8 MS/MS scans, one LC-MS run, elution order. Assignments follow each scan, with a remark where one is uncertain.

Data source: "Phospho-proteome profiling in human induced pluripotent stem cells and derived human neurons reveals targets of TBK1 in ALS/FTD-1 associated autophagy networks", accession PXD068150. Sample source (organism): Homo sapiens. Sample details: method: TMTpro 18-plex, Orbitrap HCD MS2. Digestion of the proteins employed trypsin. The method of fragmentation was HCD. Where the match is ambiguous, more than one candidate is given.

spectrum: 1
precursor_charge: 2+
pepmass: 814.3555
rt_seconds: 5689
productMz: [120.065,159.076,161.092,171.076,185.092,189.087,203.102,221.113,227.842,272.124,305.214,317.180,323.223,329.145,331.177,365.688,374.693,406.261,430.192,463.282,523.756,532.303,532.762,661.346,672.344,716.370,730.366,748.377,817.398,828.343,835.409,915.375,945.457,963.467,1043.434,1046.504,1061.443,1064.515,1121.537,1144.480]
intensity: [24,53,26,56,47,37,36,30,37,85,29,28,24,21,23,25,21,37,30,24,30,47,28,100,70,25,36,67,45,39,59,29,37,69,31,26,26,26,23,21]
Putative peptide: (+304.21)-TGS(+79.97)ESSQTGTSTT (prob. 99%)
Mods: a TMTpro tag on the N-terminus and phosphorylation on S3; Molecular formula: C54[13C]7H104N15[15N]2O32P; Precursor mass error: +1.1 ppm; Backbone bonds with an ion: 5 of 12; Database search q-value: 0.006; Neutral mass: 1626.696 Da; Specificity: one end was not made by the enzyme; Order not fixed by the main ion series: S3-Q7, T8-S11
Assigned peaks: 120.07 [y1], 221.11 [y2], 406.26 [b1], 463.28 [b2], 1061.44 [b7], 203.10 [y2-H2O], 532.30 [b3-H3PO4], 661.35 [b4-H3PO4], 748.38 [b5-H3PO4], 828.34 [b5-H2O], 835.41 [b6-H3PO4], 915.38 [b6-H2O], 963.47 [b7-H3PO4], 1043.43 [b7-H2O], 1064.52 [b8-H3PO4], 1144.48 [b8-H2O], 1121.54 [b9-H3PO4], 159.08 [int(TG)], 161.09 [int(TS-CO)], 171.08 [int(TS-H2O)], 189.09 [int(TS)], 305.21 [cleaved tag]

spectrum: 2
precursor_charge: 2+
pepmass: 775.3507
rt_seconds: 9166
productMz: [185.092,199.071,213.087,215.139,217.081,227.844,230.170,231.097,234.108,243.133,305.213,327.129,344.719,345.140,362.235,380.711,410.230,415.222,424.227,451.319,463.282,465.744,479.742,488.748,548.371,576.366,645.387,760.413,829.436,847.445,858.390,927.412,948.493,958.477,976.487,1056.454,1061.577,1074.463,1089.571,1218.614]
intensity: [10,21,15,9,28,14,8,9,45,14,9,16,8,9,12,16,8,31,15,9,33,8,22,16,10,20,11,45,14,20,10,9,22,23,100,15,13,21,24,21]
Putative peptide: (+304.21)-GTLS(+79.97)DSEIETN (prob. 99%)
Mods: a TMTpro tag on the N-terminus and phosphorylation on S4; Molecular formula: C54[13C]7H102N13[15N]2O29P; Precursor mass error: -0.8 ppm; Backbone bonds with an ion: 6 of 10; Neutral mass: 1548.687 Da; Specificity: one end was not made by the enzyme; Order not fixed by the main ion series: S4-D5, S6-E7, I8-E9, T10-N11
Assigned peaks: 234.11 [y2], 362.24 [b1], 463.28 [b2], 576.37 [b3], 858.39 [b5], 1074.46 [b7], 217.08 [y2-NH3], 345.14 [y3-H2O], 645.39 [b4-H3PO4], 760.41 [b5-H3PO4], 847.45 [b6-H3PO4], 927.41 [b6-H2O], 976.49 [b7-H3PO4], 1056.45 [b7-H2O], 1089.57 [b8-H3PO4], 1218.61 [b9-H3PO4], 548.37 [a3], 213.09 [int(ET-H2O)], 215.14 [int(TL)], 231.10 [int(ET)], 243.13 [int(EI)], 305.21 [cleaved tag]

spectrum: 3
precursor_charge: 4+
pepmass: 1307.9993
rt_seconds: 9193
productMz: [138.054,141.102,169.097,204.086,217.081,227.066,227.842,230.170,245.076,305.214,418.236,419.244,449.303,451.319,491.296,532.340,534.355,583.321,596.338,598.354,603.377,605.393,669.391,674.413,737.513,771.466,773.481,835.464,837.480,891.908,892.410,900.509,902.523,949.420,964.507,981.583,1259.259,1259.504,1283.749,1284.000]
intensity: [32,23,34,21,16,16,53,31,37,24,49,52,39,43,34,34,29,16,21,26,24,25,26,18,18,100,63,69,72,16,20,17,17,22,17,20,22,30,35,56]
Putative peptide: (+304.21)-QLGVAESESSGAPIDLLYELVK(+304.21)Q(+0.98)K(+304.21)GLPDAHLGLPPGLAK(+304.21) (prob. 35%); or (+304.21)-QLGVAESESSGAPIDLLYELVK(+304.21)QK(+304.21)GLPDAHLGLPPGLAK(+304.21) with an M+1 precursor (prob. 25%); or (+304.21)-EK(+304.21)VNEK(+304.21)PLGMAFVTFHNETITAIILK(+304.21)DFNVC(+57.02)K(+304.21) with an M+1 precursor (prob. 10%)
Neutral mass: 5227.968 Da
Assigned peaks (first sequence): 451.32 [y1], 603.38 [b3], 773.48 [b5], 902.52 [b6], 305.21 [cleaved tag]

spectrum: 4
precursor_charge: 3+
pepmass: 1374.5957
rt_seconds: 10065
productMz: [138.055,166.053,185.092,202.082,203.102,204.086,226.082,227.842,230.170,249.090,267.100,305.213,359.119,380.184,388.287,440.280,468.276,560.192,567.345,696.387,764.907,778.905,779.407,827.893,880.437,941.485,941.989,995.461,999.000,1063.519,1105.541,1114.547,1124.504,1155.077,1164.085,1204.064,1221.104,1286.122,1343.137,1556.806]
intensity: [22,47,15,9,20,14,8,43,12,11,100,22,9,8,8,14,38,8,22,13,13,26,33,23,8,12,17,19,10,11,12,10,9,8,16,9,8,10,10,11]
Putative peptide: (+304.21)-YVES(+79.97)DDEK(+304.21)PLDDETVNEDASNENSENDITM(+15.99) (prob. 90%)
Mods: a TMTpro tag on the N-terminus, phosphorylation on S4, a TMTpro tag on K8 and oxidation on M30; Molecular formula: C153[13C]14H260N37[15N]4O75PS; Precursor mass error: +1.3 ppm; Backbone bonds with an ion: 7 of 29; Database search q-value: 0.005; Neutral mass: 4120.765 Da; Specificity: one end was not made by the enzyme; Order not fixed by the main ion series: S4-K8, P9-D27
Assigned peaks: 166.05 [y1], 267.10 [y2], 380.18 [y3], 468.28 [b1], 567.35 [b2], 696.39 [b3], 827.89 [b8²⁺], 203.10 [y2-CH4SO], 249.09 [y2-H2O], 880.44 [b5-H3PO4], 995.46 [b6-H3PO4], 1124.50 [b7-H3PO4], 1556.81 [b8-H3PO4], 778.91 [b8-H3PO4²⁺], 941.49 [b11-H3PO4²⁺], 999.00 [b12-H3PO4²⁺], 1063.52 [b13-H3PO4²⁺], 1204.06 [b15-NH3²⁺], 440.28 [a1], 202.08 [int(SN)], 359.12 [int(NED)], 305.21 [cleaved tag], 779.41 [b8-H3PO4²⁺ iso1], 941.99 [b11-H3PO4²⁺ iso1]

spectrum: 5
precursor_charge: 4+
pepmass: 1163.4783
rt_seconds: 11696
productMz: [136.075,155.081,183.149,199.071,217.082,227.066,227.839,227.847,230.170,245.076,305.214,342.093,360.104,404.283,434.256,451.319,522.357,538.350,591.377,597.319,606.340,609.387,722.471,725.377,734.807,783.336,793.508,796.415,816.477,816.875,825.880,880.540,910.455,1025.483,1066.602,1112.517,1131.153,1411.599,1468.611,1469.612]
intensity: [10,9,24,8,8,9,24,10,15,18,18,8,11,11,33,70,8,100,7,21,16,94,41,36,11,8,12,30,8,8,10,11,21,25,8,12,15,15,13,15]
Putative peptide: (+304.21)-EYQANDSDS(+79.97)DGPILYTDDEDEDEDEDGS(+79.97)GESALASK(+304.21) with an M+1 precursor (prob. 40%); or (+304.21)-EYQANDSDS(+79.97)DGPILYT(+79.97)DDEDEDEDEDGSGESALASK(+304.21) with an M+1 precursor (prob. 25%); or (+304.21)-EYQANDSDS(+79.97)DGPILY(+79.97)TDDEDEDEDEDGSGESALASK(+304.21) with an M+1 precursor (prob. 15%)
These differ only in where the modification sits.
Neutral mass: 4649.884 Da (M+1 peak)
Assigned peaks (first sequence): 451.32 [y1], 538.35 [y2], 609.39 [y3], 722.47 [y4], 793.51 [y5], 880.54 [y6], 1066.60 [y8], 434.26 [b1], 597.32 [b2], 725.38 [b3], 796.42 [b4], 910.46 [b5], 1025.48 [b6], 1112.52 [b7], 591.38 [y3-H2O], 1411.60 [b10-H3PO4], 1468.61 [b11-H3PO4], 155.08 [int(GP)], 199.07 [int(TD-H2O)], 217.08 [int(TD)], 227.07 [int(DE-H2O)], 245.08 [int(DE)], 342.09 [int(DDE-H2O)], 360.10 [int(DDE)], 136.08 [immonium Y], 305.21 [cleaved tag], 1469.61 [b11-H3PO4 iso1]

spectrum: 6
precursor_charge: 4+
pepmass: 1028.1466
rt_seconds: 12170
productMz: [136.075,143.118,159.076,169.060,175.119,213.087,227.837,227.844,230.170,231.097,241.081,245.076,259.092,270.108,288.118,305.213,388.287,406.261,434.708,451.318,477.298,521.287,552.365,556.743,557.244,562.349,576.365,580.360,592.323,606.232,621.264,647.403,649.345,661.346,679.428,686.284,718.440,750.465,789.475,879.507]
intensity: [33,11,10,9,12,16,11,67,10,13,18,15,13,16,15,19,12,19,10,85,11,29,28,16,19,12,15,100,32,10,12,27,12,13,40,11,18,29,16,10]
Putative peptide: no peptide assigned
Neutral mass: 4108.557 Da

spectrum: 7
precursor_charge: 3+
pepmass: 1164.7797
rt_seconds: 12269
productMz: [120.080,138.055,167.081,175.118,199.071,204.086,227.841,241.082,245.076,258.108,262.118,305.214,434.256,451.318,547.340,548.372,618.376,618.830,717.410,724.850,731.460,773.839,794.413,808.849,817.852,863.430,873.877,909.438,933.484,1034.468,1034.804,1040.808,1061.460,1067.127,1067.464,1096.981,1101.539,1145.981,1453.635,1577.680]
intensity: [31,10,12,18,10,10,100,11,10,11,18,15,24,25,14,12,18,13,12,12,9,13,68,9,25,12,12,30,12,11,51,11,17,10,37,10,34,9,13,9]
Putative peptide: (+304.21)-ELAIT(+79.97)DS(+79.97)EHS(+79.97)DAEVS(+79.97)C(+57.02)TDNGTFNLSR (prob. 10%); or (+304.21)-ELAIT(+79.97)DSEHS(+79.97)DAEVS(+79.97)C(+57.02)T(+79.97)DNGTFNLSR (prob. 10%); or (+304.21)-ELAIT(+79.97)DS(+79.97)EHSDAEVS(+79.97)C(+57.02)T(+79.97)DNGTFNLSR (prob. 5%); or (+304.21)-ELAIT(+79.97)DS(+79.97)EHS(+79.97)DAEVSC(+57.02)T(+79.97)DNGTFNLSR (prob. 5%)
These differ only in where the modification sits.
Neutral mass: 3491.317 Da
Assigned peaks (first sequence): 175.12 [y1], 794.41 [y7], 434.26 [b1], 547.34 [b2], 618.38 [b3], 731.46 [b4], 120.08 [immonium F], 305.21 [cleaved tag]

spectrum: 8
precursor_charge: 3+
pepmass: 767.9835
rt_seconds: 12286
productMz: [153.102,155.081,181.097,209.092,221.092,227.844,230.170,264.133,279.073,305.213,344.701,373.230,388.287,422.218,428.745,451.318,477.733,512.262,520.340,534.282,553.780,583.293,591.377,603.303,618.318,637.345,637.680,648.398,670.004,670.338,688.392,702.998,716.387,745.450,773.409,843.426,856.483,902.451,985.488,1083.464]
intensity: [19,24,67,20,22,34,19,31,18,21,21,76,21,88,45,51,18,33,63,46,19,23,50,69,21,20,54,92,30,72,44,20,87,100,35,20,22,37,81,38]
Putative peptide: (+304.21)-GGDS(+79.97)IGET(+79.97)PT(+79.97)PGAS(+79.97)K(+304.21) (prob. 98%)
Mods: a TMTpro tag on the N-terminus, phosphorylation on S4, phosphorylation on T8, phosphorylation on T10, phosphorylation on S14 and a TMTpro tag on K15; Molecular formula: C72[13C]14H146N18[15N]4O42P4; Precursor mass error: +0.9 ppm; Backbone bonds with an ion: 4 of 14; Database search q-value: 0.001; Neutral mass: 2300.929 Da; Order not fixed by the main ion series: G1-D3, S4-T10, P11-A13
Assigned peaks: 451.32 [y1], 618.32 [y2], 843.43 [y5], 422.22 [y5²⁺], 534.28 [b3], 520.34 [y2-H3PO4], 591.38 [y3-H3PO4], 648.40 [y4-H3PO4], 745.45 [y5-H3PO4], 373.23 [y5-H3PO4²⁺], 512.26 [y7-H3PO4²⁺], 603.30 [b4-H3PO4], 716.39 [b5-H3PO4], 773.41 [b6-H3PO4], 902.45 [b7-H3PO4], 1083.46 [b8-H3PO4], 155.08 [int(PG)], 279.07 [int(T(+79.97)P)], 305.21 [cleaved tag]